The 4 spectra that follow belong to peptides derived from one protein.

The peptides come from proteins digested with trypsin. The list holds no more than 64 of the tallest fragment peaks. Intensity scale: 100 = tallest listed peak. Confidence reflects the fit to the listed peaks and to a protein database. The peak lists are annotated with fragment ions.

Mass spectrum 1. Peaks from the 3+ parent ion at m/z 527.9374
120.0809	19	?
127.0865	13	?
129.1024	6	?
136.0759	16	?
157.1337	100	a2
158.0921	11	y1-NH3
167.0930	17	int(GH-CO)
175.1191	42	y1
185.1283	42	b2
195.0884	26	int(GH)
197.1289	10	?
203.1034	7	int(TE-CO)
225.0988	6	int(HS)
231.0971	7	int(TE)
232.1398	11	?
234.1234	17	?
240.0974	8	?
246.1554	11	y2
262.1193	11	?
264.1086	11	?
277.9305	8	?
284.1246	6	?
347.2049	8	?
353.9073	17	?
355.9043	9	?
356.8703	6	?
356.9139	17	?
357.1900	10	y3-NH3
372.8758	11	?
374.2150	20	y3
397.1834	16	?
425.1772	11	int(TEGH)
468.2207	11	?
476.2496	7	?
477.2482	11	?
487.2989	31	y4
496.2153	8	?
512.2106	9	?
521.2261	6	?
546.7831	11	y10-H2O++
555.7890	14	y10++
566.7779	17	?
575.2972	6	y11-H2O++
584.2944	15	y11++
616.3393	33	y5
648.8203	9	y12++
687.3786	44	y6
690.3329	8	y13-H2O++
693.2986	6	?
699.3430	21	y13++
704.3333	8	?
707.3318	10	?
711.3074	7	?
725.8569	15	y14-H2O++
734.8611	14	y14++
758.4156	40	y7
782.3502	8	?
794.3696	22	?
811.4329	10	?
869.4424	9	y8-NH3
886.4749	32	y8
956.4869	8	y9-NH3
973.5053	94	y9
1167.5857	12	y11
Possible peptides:
1) LATEGHSQAAEIQAR (99%)

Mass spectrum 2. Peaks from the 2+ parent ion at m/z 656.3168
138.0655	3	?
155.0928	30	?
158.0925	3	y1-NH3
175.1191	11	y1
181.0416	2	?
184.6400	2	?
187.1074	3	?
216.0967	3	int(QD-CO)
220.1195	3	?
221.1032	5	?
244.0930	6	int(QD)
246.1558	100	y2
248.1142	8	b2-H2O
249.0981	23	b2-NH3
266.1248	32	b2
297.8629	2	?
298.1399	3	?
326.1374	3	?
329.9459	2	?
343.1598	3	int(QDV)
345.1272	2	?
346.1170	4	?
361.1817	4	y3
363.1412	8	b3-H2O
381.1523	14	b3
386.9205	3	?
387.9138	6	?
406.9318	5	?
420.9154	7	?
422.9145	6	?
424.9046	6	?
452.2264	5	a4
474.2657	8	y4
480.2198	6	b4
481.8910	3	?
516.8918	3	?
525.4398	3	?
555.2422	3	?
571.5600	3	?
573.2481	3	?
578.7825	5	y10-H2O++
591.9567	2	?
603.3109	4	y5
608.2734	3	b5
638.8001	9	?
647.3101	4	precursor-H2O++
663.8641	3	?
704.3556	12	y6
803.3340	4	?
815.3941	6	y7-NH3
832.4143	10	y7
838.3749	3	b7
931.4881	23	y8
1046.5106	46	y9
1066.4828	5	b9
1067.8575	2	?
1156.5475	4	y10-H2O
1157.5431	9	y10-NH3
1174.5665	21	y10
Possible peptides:
1) HQDVQTEIDAR (99%)

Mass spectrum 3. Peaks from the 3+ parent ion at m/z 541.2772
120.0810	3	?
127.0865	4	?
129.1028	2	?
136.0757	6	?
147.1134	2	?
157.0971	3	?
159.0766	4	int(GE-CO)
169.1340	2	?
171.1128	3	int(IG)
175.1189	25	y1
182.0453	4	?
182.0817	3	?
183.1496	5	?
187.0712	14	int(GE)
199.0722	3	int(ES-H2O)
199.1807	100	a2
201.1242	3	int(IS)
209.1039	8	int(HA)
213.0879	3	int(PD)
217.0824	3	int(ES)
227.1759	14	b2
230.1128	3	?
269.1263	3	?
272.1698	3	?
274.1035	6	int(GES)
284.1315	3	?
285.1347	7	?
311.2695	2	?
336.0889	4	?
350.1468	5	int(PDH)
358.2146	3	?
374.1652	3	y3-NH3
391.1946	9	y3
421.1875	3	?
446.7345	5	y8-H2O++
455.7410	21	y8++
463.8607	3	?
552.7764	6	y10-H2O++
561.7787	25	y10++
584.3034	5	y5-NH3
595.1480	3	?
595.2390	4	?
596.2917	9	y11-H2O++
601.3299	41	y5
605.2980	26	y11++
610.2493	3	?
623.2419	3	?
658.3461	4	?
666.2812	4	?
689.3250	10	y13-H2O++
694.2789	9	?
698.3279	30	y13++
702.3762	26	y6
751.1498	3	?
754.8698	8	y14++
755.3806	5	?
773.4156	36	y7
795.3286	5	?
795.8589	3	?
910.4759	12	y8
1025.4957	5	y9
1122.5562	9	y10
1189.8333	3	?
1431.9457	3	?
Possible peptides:
1) LIGESPDHATPISER (99%)

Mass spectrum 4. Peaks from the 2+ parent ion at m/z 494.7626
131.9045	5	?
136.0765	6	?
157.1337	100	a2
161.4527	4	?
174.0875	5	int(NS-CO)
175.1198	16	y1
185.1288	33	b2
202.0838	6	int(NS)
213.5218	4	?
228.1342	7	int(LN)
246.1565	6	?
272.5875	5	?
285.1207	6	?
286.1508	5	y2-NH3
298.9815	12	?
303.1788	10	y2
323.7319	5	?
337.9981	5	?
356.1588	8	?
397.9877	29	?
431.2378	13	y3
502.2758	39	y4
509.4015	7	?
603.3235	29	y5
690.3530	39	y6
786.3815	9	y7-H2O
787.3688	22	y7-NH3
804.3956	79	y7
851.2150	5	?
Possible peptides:
1) ALNSTAQQR (99%)

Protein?
Spectrin (PTSG_09540, F2ULA6, Salpingoeca rosetta).